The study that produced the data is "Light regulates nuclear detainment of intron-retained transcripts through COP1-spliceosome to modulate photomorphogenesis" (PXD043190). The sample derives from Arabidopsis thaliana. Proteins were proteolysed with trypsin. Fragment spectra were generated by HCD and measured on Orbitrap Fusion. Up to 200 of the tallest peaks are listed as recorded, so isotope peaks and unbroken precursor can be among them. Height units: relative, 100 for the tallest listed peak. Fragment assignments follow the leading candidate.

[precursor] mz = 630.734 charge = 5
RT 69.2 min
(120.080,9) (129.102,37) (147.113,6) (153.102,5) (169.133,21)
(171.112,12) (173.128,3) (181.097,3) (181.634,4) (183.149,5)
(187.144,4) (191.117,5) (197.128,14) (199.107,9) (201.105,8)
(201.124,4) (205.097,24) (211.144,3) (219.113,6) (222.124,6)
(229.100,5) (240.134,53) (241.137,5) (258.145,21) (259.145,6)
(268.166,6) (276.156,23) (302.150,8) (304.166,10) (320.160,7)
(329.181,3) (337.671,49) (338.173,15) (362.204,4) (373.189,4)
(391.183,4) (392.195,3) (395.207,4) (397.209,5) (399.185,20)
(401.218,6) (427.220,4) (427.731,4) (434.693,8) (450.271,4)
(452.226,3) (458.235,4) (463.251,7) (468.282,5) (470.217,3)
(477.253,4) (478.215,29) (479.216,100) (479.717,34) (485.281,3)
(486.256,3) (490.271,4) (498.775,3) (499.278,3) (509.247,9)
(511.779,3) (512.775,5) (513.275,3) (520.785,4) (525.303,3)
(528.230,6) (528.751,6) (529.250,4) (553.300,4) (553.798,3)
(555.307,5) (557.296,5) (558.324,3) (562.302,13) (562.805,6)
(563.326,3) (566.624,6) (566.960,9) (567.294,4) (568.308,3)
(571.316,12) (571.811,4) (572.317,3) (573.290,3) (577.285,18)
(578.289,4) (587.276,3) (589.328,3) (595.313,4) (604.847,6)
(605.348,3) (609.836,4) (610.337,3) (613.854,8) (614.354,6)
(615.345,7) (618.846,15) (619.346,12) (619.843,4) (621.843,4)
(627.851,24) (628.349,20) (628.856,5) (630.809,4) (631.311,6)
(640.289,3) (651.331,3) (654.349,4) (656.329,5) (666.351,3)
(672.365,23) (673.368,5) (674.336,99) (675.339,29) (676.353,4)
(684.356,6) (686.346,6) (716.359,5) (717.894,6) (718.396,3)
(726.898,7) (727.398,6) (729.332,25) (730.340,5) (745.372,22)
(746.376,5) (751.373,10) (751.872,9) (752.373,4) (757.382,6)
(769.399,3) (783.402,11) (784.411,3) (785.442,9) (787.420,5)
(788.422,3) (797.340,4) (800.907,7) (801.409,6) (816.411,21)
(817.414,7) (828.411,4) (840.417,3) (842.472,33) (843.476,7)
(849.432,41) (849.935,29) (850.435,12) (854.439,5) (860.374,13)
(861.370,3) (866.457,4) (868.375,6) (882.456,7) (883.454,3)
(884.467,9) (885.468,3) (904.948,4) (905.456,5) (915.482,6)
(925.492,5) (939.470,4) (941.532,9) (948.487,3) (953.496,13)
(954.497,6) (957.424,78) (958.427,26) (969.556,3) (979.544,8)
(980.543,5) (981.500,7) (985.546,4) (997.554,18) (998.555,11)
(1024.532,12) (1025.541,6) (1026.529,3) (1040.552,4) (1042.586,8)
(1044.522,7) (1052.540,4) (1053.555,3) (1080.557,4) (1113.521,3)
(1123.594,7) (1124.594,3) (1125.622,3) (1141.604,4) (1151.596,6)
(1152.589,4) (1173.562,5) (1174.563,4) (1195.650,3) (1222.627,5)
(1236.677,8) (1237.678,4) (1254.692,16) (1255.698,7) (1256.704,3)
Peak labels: 147.113 y1+, 276.156 y2+, 391.183 y3+, 478.215 y4+, 577.285 y5+, 674.336 y6+, 337.671 y6++, 745.372 y7+, 373.189 y7++, 816.411 y8+, 915.482 y9+, 1044.522 y10+, 1173.562 y11+, 651.331 y12++, 751.373 y14++, 800.907 y15++, 849.432 y16++, 566.624 y16+++, 948.487 y18++, 258.145 b2+, 468.282 b4+, 684.356 b6+, 520.785 b9++, 1141.604 b10+, 1254.692 b11+, 627.851 b11++, 726.898 b13++, 129.102 y1-H2O+, 656.329 y6-H2O+, 939.470 y18-H2O++, 240.134 b2-H2O+, 450.271 b4-H2O+, 666.351 b6-H2O+, 511.779 b9-H2O++, 1123.594 b10-H2O+, 562.302 b10-H2O++, 1236.677 b11-H2O+, 618.846 b11-H2O++, 717.894 b13-H2O++, 169.133 int PV-CO, 171.112 int VA, 173.128 int VT-CO, 181.097 int PT-H2O, 183.149 int PI-CO, 197.128 int PV, 199.107 int PT, 201.124 int VT, 211.144 int PI, 268.166 int PVA, 329.181 int AEK, 397.209 int PVAE, 399.185 int PVSD, 427.220 int PITD, 486.256 int KEEV, 525.303 int PVAEK, 528.230 int PVSDE, 595.313 int PTPVAE, 654.349 int PVAEKE, 241.137 b2-H2O+ isotope, 259.145 b2+ isotope, 338.173 y6++ isotope, 562.805 b10-H2O++ isotope, 566.960 y16+++ isotope, 567.294 y16+++ 2nd isotope, 578.289 y5+ isotope, 619.346 b11-H2O++ isotope, 619.843 b11-H2O++ 2nd isotope, 628.349 b11++ isotope, 628.856 b11++ 2nd isotope, 675.339 y6+ isotope, 718.396 b13-H2O++ isotope, 727.398 b13++ isotope, 746.376 y7+ isotope, 751.872 y14++ isotope, 752.373 y14++ 2nd isotope, 801.409 y15++ isotope, 817.414 y8+ isotope, 849.935 y16++ isotope, 850.435 y16++ 2nd isotope, 1124.594 b10-H2O+ isotope, 1174.563 y11+ isotope, 1237.678 b11-H2O+ isotope, 1255.698 b11+ isotope, 1256.704 b11+ 2nd isotope
Peptide: EKPITDKEVTIPTPVAEKEEVAAPVSDEK (prob. 0.98)
PTMs: none; Elemental formula: C138H229N33O50; Share of listed intensity explained: 51%; Backbone bonds with an ion: 21 of 28; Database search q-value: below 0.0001
Probably mixed in: AFTVGIGGPVGTGK (2+, m/z 630.85): 219.113 b2+, 320.160 b3+, 362.204 y4+, 558.324 y6+, 615.345 y7+, 672.365 y8+, 842.472 y10+, 1042.586 y12+